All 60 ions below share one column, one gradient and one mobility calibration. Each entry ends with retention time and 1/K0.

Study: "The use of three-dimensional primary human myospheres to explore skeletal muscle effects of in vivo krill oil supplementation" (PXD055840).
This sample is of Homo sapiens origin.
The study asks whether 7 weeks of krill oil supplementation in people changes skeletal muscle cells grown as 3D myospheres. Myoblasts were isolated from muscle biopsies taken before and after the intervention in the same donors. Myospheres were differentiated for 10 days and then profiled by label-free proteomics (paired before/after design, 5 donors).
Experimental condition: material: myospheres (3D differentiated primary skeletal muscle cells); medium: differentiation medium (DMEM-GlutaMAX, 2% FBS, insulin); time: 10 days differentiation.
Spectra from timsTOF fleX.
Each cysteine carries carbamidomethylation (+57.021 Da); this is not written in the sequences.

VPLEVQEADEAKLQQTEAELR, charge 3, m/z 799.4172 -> 1/K0 1.021, RT 28.4 min
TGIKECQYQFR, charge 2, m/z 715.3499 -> 1/K0 0.965, RT 15.0 min
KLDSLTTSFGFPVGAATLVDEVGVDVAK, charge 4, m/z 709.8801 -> 1/K0 0.971, RT 41.8 min
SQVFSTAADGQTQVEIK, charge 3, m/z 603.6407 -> 1/K0 0.865, RT 22.7 min
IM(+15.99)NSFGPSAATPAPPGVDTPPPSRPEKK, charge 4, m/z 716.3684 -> 1/K0 0.913, RT 19.7 min
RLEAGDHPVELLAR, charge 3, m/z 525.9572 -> 1/K0 0.863, RT 19.3 min
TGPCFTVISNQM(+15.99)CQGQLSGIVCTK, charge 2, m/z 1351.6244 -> 1/K0 1.261, RT 31.6 min
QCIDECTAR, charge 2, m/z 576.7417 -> 1/K0 0.859, RT 8.3 min
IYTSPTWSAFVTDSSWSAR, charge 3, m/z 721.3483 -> 1/K0 0.968, RT 37.5 min
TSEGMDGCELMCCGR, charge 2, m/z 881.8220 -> 1/K0 1.021, RT 20.9 min
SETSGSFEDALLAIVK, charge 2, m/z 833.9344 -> 1/K0 1.055, RT 41.7 min
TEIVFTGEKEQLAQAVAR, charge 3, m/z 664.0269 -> 1/K0 0.923, RT 26.1 min
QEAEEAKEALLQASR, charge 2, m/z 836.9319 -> 1/K0 1.069, RT 19.6 min
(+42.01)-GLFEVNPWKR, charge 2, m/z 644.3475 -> 1/K0 0.969, RT 29.1 min
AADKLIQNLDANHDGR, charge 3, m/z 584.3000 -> 1/K0 0.857, RT 16.9 min
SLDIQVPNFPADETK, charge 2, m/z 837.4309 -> 1/K0 1.042, RT 32.8 min
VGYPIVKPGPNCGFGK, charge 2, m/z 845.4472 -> 1/K0 1.066, RT 21.7 min
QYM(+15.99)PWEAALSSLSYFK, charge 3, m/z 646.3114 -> 1/K0 0.908, RT 42.0 min
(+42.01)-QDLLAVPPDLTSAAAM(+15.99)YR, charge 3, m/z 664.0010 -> 1/K0 0.915, RT 27.2 min
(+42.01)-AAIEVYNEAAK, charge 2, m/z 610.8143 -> 1/K0 0.889, RT 18.4 min
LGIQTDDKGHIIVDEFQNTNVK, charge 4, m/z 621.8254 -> 1/K0 0.878, RT 27.4 min
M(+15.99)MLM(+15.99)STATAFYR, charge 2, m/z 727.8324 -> 1/K0 0.973, RT 25.4 min
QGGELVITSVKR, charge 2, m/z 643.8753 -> 1/K0 0.955, RT 16.8 min
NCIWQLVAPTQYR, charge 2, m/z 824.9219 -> 1/K0 1.040, RT 35.3 min
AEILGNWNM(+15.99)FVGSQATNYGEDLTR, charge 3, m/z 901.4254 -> 1/K0 0.980, RT 37.1 min
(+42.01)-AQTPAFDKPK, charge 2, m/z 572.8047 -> 1/K0 0.899, RT 14.9 min
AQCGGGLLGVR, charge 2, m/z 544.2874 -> 1/K0 0.865, RT 19.9 min
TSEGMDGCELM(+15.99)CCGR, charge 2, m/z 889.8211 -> 1/K0 1.015, RT 14.9 min
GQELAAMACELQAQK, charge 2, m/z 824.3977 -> 1/K0 1.100, RT 28.6 min
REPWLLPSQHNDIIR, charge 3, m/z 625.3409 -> 1/K0 0.891, RT 25.3 min
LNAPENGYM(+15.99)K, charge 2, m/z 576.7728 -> 1/K0 0.853, RT 10.6 min
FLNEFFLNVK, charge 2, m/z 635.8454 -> 1/K0 0.916, RT 37.8 min
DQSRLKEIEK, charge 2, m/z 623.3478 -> 1/K0 0.909, RT 23.2 min
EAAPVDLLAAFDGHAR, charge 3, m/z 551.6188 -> 1/K0 0.859, RT 36.3 min
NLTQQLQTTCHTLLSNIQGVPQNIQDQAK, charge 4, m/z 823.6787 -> 1/K0 0.947, RT 36.3 min
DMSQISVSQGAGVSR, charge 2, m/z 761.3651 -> 1/K0 1.001, RT 23.9 min
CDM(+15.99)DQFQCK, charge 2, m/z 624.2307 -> 1/K0 0.858, RT 9.1 min
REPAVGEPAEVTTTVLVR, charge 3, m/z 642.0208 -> 1/K0 0.923, RT 24.9 min
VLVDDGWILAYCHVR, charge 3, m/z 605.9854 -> 1/K0 0.884, RT 34.8 min
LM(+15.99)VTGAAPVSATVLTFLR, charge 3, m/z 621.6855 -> 1/K0 0.950, RT 41.5 min
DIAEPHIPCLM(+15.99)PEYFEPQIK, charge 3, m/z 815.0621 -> 1/K0 0.934, RT 35.5 min
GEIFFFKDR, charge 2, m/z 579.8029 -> 1/K0 0.890, RT 28.2 min
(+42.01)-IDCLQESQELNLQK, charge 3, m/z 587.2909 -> 1/K0 0.887, RT 25.7 min
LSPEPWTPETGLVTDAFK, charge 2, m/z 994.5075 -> 1/K0 1.163, RT 37.1 min
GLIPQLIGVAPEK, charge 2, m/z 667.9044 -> 1/K0 0.942, RT 36.2 min
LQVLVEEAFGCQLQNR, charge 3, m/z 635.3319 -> 1/K0 0.878, RT 34.3 min
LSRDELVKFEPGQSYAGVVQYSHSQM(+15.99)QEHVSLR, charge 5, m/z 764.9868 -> 1/K0 1.009, RT 26.3 min
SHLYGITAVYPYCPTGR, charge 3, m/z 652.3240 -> 1/K0 0.884, RT 27.5 min
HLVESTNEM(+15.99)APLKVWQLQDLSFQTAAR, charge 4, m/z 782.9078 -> 1/K0 0.993, RT 33.6 min
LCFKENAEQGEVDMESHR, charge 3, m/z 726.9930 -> 1/K0 0.940, RT 17.7 min
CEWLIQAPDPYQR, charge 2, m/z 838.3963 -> 1/K0 1.050, RT 32.7 min
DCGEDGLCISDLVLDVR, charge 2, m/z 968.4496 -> 1/K0 1.135, RT 40.9 min
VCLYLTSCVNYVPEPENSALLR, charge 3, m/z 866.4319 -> 1/K0 0.957, RT 36.3 min
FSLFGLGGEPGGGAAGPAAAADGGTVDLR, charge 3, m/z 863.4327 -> 1/K0 1.123, RT 38.7 min
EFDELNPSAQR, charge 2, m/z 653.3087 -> 1/K0 0.915, RT 19.7 min
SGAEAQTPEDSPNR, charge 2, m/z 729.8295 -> 1/K0 0.921, RT 7.1 min
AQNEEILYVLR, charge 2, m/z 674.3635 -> 1/K0 0.933, RT 32.6 min
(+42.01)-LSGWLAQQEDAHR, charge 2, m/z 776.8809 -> 1/K0 0.980, RT 24.1 min
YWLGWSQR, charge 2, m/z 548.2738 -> 1/K0 0.864, RT 30.4 min
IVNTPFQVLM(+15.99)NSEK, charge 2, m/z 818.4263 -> 1/K0 1.035, RT 32.2 min